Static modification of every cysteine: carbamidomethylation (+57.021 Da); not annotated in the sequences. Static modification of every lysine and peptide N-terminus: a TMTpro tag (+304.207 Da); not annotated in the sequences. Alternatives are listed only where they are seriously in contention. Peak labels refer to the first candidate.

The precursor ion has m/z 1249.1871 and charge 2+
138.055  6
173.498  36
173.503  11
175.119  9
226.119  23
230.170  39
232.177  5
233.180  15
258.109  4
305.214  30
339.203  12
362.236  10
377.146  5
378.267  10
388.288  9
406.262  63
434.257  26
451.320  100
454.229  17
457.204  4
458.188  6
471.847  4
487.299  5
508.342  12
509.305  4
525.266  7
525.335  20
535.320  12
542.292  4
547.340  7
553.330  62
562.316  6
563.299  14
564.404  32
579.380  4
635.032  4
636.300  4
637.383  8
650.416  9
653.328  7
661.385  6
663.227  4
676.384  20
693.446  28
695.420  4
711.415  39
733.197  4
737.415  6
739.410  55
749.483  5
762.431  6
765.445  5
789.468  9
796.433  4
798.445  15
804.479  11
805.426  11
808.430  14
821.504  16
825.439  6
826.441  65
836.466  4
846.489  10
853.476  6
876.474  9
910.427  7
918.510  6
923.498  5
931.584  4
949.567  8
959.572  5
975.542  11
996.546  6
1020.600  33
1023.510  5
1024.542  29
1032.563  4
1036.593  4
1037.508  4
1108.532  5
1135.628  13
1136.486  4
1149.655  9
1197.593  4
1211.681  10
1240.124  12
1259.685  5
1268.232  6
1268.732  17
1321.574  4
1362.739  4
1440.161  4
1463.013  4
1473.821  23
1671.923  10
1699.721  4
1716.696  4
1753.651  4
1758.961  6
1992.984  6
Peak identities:
y1 +K 451.320
y2 +I 564.404
y3 +E 693.446
y4 +Q 821.504
y5 +Q 949.567
y6 +A 1020.600
y7 +D 1135.628
y10 +PQL 1473.821
y10^2 737.415
y12 +PT 1671.923
y12^2 836.466
y13 +S 1758.961
b1 +T 406.262
b2 +F 553.330
b3 +W 739.410
b4 +S 826.441
b5 +P 923.498
b6 +T 1024.542
b9 +PQL 1362.739
y4-NH3 804.479
b2-H2O 535.320
b4-H2O 808.430
a1 378.267
a2 525.335
a3 711.415
a4 798.445
a6 996.546
int. PQ 226.119
int. QE 258.109
int. PQL 339.203
int. PQLD 454.229
int. AQQE 457.204
int. PQLDA 525.266
int. PQLDAQ 653.328
cleaved tag 305.214
Assignment: TFWSPTPQLDAQQEIK - very strong, 99%
Modified residues: only the fixed ones
Monoisotopic mass: 2496.3510 Da
Bonds covered: 13 of 15
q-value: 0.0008
Protein match: WD repeat-containing protein 41 (Wdr41, B2RYI7)
Position in protein: 261-276
Observed mass: 2496.360 Da
Stretches of unproven order: P7-L9

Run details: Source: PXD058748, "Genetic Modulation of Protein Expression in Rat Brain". The sample derives from Rattus norvegicus. Proteins were subjected to digestion with trypsin. Mass spectrometer: Orbitrap Fusion. Fragmentation method: HCD.